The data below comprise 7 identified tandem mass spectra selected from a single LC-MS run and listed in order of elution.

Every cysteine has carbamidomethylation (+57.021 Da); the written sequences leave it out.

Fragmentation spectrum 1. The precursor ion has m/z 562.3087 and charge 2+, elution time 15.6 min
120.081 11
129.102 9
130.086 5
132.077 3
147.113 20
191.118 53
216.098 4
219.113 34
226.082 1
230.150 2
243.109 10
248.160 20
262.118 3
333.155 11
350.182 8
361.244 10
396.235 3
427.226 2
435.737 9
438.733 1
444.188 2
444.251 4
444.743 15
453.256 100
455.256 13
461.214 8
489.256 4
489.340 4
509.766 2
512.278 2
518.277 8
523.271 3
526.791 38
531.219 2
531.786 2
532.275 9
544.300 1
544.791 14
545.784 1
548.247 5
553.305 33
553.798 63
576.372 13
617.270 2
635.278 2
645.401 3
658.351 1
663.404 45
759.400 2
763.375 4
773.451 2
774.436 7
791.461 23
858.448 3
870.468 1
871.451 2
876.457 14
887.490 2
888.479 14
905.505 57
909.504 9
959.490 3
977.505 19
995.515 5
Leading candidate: AFNQSSKLTK [confident]
Modified residues: none
Stretches of unproven order: none
Assignments:
- imm. F, 120.08
- y1-H2O, 129.10
- y1-NH3, 130.09
- y1, 147.11
- a2, 191.12
- int QS, 216.10
- b2, 219.11
- y2-H2O, 230.15
- int NQ, 243.11
- y2, 248.16
- int FN, 262.12
- b3, 333.16
- y3, 361.24
- y7(2+), 396.24
- b8(2+), 438.73
- b4-NH3, 444.19
- y8-H2O(2+), 444.25
- y8-NH3(2+), 444.74
- y8(2+), 453.26
- b4, 461.21
- b9(2+), 489.26
- y4, 489.34
- y9-NH3(2+), 518.28
- y9(2+), 526.79
- b5-NH3, 531.22
- b5, 548.25
- parent-H2O(2+), 553.31
- parent-NH3(2+), 553.80
- y5, 576.37
- b6-H2O, 617.27
- b6, 635.28
- y6, 663.40
- b7, 763.38
- y7-H2O, 773.45
- y7-NH3, 774.44
- y7, 791.46
- b8-H2O, 858.45
- b8, 876.46
- y8-H2O, 887.49
- y8-NH3, 888.48
- y8, 905.51
- b9-H2O, 959.49
- b9, 977.51

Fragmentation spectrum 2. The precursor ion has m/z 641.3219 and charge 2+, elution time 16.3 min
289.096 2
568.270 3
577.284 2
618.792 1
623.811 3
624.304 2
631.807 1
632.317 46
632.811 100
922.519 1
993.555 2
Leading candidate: QCATNQYLRK [fairly confident]
Modified residues: only the fixed ones
Stretches of unproven order: T4-R9
Assignments:
- b2, 289.10
- b9(2+), 568.27
- y9(2+), 577.28
- parent-H2O(2+), 632.32
- parent-NH3(2+), 632.81
- y7, 922.52
- y8, 993.56

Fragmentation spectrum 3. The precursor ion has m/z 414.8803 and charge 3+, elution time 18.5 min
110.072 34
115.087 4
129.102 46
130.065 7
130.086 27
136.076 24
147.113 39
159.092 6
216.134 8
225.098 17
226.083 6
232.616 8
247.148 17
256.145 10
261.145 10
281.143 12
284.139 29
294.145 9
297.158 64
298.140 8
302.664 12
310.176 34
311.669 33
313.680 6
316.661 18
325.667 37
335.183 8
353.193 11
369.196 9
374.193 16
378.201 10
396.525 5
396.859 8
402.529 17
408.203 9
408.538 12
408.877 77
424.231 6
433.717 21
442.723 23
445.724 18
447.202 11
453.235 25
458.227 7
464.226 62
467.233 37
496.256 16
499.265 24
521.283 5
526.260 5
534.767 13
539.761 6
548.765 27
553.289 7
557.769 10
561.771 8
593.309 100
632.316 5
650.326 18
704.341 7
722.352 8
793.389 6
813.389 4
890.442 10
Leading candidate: HSKPAEPWYK [confident]
Modified residues: none
Stretches of unproven order: none
Assignments:
- imm. H, 110.07
- y1-H2O, 129.10
- y1-NH3, 130.09
- imm. Y, 136.08
- y1, 147.11
- imm. W, 159.09
- int SK, 216.13
- b2, 225.10
- int PW-CO, 256.15
- b5(2+), 261.15
- int PW, 284.14
- y4(2+), 297.16
- int PAE, 298.14
- y2, 310.18
- b6-H2O(2+), 316.66
- b6(2+), 325.67
- b3-H2O, 335.18
- b3, 353.19
- y9(3+), 369.20
- b7(2+), 374.19
- parent-H2O(3+), 408.88
- y7(2+), 445.72
- int PWY, 447.20
- b8-H2O(2+), 458.23
- b8(2+), 467.23
- y3, 496.26
- b5, 521.28
- b9-H2O(2+), 539.76
- b9(2+), 548.77
- y9(2+), 553.29
- y4, 593.31
- b6-H2O, 632.32
- b6, 650.33
- y5-H2O, 704.34
- y5, 722.35
- y6, 793.39
- y7, 890.44

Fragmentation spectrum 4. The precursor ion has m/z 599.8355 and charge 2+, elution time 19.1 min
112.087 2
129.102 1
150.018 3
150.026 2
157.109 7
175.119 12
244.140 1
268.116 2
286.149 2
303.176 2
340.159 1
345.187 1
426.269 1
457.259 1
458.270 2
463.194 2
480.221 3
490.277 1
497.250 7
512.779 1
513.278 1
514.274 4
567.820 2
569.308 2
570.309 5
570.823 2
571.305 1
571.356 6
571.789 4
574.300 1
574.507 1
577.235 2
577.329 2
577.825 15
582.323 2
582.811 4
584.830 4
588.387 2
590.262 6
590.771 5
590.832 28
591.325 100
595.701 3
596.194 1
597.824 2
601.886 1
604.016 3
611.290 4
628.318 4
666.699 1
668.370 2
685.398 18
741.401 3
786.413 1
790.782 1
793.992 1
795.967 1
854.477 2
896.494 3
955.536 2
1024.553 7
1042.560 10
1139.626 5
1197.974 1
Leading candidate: RSTLLNPNQR [confident]
Modified residues: none
Stretches of unproven order: P7-N8
Assignments:
- imm. R-NH3, 112.09
- y1-H2O, 157.11
- y1, 175.12
- b2, 244.14
- y2-NH3, 286.15
- y2, 303.18
- int PNQ, 340.16
- b3, 345.19
- b4, 458.27
- y4-NH3, 497.25
- b9(2+), 512.78
- y9-NH3(2+), 513.28
- y4, 514.27
- b5, 571.36
- parent-H2O(2+), 590.83
- parent-NH3(2+), 591.33
- y5-NH3, 611.29
- y5, 628.32
- b6-NH3, 668.37
- b6, 685.40
- y6, 741.40
- y7, 854.48
- b8, 896.49
- y8, 955.54
- b9, 1024.55
- y9, 1042.56

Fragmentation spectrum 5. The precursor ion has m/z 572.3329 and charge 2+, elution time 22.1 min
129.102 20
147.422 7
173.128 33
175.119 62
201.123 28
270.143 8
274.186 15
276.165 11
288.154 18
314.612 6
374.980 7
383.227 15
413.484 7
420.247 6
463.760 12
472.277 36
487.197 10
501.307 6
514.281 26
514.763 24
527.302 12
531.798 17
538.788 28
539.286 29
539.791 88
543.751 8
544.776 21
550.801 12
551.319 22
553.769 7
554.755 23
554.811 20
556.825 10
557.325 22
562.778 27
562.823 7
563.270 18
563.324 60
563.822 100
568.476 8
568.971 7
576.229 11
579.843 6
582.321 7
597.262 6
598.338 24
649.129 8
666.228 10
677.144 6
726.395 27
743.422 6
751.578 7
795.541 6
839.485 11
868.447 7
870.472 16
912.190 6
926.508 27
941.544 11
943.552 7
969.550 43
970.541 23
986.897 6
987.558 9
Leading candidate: SLSLQANRVR [confident]
Modified residues: none
Stretches of unproven order: S1-L2, Q5-R8
Assignments:
- a2, 173.13
- y1, 175.12
- b2, 201.12
- b3-H2O, 270.14
- y2, 274.19
- b3, 288.15
- b4-H2O, 383.23
- y7-NH3(2+), 420.25
- y8-NH3(2+), 463.76
- y8(2+), 472.28
- y4-NH3, 527.30
- parent-H2O(2+), 563.32
- parent-NH3(2+), 563.82
- b6-H2O, 582.32
- y5-NH3, 598.34
- y6-NH3, 726.40
- y6, 743.42
- y7-NH3, 839.49
- b8, 870.47
- y8-NH3, 926.51
- y8, 943.55
- b9, 969.55

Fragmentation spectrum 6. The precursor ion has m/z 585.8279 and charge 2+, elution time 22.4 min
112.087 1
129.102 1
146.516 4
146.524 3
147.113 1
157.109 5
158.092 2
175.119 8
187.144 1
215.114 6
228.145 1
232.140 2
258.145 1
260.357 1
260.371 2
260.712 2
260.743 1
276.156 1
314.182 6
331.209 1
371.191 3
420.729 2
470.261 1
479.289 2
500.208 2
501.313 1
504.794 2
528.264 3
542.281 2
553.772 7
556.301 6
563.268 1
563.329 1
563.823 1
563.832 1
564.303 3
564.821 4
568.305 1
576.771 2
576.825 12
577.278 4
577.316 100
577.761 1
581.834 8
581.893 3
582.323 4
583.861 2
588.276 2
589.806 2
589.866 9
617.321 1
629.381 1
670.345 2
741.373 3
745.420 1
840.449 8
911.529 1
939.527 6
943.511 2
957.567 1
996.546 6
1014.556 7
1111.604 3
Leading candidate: RAWQQAVVGR [confident]
Modified residues: none
Stretches of unproven order: W3-Q4
Assignments:
- imm. R-NH3, 112.09
- y1-H2O, 157.11
- y1-NH3, 158.09
- y1, 175.12
- y2-NH3, 215.11
- b2, 228.15
- y2, 232.14
- y3-NH3, 314.18
- y3, 331.21
- b6(2+), 371.19
- b7(2+), 420.73
- b8(2+), 470.26
- y5, 501.31
- b4, 542.28
- parent-H2O(2+), 576.83
- parent-NH3(2+), 577.32
- y6, 629.38
- b5, 670.35
- b6, 741.37
- b7, 840.45
- b8, 939.53
- y8, 943.51
- b9, 996.55
- y9, 1014.56

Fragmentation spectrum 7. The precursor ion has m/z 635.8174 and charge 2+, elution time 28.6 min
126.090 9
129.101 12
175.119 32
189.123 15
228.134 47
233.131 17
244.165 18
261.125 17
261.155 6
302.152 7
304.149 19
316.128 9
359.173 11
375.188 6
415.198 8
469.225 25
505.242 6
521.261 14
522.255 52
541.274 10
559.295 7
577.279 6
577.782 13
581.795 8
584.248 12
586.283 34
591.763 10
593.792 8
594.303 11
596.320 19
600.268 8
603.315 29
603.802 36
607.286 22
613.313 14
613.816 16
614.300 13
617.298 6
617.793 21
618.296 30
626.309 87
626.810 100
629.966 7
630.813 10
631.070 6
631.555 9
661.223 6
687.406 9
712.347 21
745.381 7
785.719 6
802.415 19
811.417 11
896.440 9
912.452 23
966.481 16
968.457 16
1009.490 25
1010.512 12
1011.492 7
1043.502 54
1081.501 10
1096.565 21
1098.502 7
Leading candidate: VQMTVKDYMR [confident]
Modified residues: none
Stretches of unproven order: Y8-M9
Assignments:
- y1, 175.12
- b2, 228.13
- b3, 359.17
- y3, 469.23
- y8(2+), 522.26
- b5-H2O, 541.27
- b5, 559.30
- y9-H2O(2+), 577.28
- y9-NH3(2+), 577.78
- y4, 584.25
- y9(2+), 586.28
- parent-H2O(2+), 626.81
- y5, 712.35
- b7, 802.42
- y6, 811.42
- y7, 912.45
- y8, 1043.50

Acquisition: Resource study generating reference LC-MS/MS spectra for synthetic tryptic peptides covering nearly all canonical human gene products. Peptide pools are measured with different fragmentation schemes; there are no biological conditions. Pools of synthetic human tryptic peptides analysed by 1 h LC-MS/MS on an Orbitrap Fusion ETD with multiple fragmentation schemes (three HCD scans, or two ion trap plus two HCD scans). Conditions of this sample: run type: standard. The peptide ions were fragmented by HCD. No biological sample was used; the peptides were synthesised.